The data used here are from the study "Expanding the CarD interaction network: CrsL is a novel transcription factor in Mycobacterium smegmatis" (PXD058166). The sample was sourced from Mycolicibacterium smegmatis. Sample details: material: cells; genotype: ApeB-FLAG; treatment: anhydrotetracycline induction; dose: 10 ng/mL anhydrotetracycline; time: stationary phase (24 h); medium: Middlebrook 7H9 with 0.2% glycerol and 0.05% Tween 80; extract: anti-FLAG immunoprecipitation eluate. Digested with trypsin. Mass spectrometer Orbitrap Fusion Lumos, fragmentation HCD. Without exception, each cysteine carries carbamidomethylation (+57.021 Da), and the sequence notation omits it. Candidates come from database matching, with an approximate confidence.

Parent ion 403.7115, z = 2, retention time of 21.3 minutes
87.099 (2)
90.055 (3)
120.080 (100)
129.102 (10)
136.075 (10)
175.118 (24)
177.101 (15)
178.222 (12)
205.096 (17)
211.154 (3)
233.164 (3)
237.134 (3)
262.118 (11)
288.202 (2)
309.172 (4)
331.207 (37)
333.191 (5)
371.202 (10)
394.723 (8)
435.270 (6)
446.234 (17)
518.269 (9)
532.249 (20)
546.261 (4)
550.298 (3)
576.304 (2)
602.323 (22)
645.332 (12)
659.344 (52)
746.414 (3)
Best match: FGGVDGVR (prob. 99%)
Molecular formula: C35H55N11O11; Precursor mass error: +0.2 ppm; Matched intensity: 69%; Backbone bonds with an ion: 6 of 7; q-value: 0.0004; Source protein: Aldehyde dehydrogenase (MSMEG_0889, A0QQV4); Location: 453-460; Taxon: Mycolicibacterium smegmatis
Peak assignments:
  120.080 immonium F
  175.118 y1
  177.101 a2
  205.096 b2
  262.118 b3
  331.207 y3
  446.234 y4
  602.323 y6
  659.344 y7